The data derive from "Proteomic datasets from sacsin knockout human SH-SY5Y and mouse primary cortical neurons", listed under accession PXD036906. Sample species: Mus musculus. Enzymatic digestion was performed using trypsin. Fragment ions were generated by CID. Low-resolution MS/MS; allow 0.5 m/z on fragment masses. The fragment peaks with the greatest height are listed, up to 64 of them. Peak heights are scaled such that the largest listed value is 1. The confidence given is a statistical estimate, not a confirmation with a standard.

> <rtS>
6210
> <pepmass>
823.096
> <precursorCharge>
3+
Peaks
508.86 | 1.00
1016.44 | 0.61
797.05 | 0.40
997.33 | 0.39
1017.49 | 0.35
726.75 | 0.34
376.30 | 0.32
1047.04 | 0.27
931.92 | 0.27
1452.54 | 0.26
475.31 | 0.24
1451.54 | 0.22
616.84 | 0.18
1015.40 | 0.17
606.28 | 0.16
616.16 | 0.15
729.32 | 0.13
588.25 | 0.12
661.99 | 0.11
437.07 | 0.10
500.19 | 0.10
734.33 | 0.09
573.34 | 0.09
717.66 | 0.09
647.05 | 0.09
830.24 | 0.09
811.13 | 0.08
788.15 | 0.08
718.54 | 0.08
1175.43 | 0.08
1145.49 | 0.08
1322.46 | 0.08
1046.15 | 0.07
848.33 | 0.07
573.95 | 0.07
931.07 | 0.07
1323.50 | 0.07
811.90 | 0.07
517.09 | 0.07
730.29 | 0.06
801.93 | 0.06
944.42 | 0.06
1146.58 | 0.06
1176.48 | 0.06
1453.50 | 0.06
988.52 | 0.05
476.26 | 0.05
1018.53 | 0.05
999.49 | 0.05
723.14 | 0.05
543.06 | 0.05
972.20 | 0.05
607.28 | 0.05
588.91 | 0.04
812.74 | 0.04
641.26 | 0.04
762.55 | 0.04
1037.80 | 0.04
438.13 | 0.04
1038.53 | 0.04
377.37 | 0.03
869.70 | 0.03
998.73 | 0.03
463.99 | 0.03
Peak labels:
y1 +K(+229.16)	376.30
y2 +V	475.31
y3 +M	606.28
y4 +Q	734.33
y5 +N	848.33
y7 +PA	1016.44
y7^2	508.86
y8 +E	1145.49
y8^2	573.34
y9^2 +F	647.05
y10 +C(+57.02)	1452.54
y11^2 +A	762.55
b4	616.16
b5 +I	729.32
b6 +T	830.24
b7 +N	944.42
b8 +A	1015.40
b9 +C(+57.02)	1175.43
b10 +F	1322.46
b10^2	661.99
b11 +E	1451.54
b15^2	931.92
b16^2 +M	997.33
y7-NH3	999.49
y10^2 or b11^2	726.75
y1 isotope	377.37
y2 isotope	476.26
y3 isotope	607.28
b5 isotope	730.29
y7 isotope	1017.49
y8 isotope	1146.58
b9 isotope	1176.48
b10 isotope	1323.50
y10 isotope	1453.50
Peptide call: (+229.16)-SVAEITNAC(+57.02)FEPANQMVK(+229.16) (near certain, 99%)
Mods: a TMT 6/10/11-plex tag on the N-terminus, carbamidomethylation on C9 and a TMT 6/10/11-plex tag on K18
Elemental formula: C101[13C]8H177N25[15N]2O33S2
Monoisotopic mass: 2466.2653 Da
Share of listed intensity explained: 70%
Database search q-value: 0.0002